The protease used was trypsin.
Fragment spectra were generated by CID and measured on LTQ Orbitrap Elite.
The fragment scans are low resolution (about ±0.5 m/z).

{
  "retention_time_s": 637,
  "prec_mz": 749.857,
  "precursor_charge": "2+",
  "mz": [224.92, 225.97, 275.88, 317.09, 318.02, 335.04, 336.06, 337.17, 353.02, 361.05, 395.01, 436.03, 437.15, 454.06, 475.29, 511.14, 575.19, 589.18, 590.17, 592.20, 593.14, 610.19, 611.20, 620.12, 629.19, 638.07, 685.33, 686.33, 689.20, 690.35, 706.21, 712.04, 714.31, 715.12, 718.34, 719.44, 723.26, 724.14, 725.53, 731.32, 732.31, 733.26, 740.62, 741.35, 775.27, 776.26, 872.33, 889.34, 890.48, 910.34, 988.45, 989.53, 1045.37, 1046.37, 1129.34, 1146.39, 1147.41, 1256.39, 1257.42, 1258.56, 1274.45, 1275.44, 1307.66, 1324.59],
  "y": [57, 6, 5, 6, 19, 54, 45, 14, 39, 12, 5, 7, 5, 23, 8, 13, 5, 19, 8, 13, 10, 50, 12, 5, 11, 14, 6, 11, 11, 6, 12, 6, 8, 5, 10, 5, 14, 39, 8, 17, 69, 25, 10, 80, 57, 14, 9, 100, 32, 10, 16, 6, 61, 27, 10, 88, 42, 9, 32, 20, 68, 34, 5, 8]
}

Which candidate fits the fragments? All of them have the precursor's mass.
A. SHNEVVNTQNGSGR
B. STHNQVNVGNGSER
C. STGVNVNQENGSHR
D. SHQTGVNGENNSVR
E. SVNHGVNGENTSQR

Option D. Series b and y, matched ions: 6 for A, 3 for B, 2 for C, 20 for D and 2 for E.

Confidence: confident, 99%
Fragment annotation: 224.92: b2, 335.04: b3-H2O, 353.02: b3, 361.05: y3, 436.03: b4-H2O, 454.06: b4, 475.29: y4, 511.14: b5, 589.18: y5, 590.17: y5 isotope, 592.20: b6-H2O, 610.19: b6, 611.20: b6 isotope, 706.21: b7-H2O or y13++, 718.34: y6, 719.44: y6 isotope, 724.14: b7, 740.62: precursor-H2O++, 775.27: y7, 776.26: y7 isotope, 872.33: y8-NH3, 889.34: y8, 890.48: y8 isotope, 910.34: b9, 988.45: y9, 989.53: y9 isotope, 1045.37: y10, 1046.37: y10 isotope, 1129.34: y11-NH3, 1146.39: y11, 1147.41: y11 isotope, 1256.39: y12-H2O, 1257.42: y12-NH3, 1258.56: y12-NH3 isotope, 1274.45: y12, 1275.44: y12 isotope, 1324.59: b13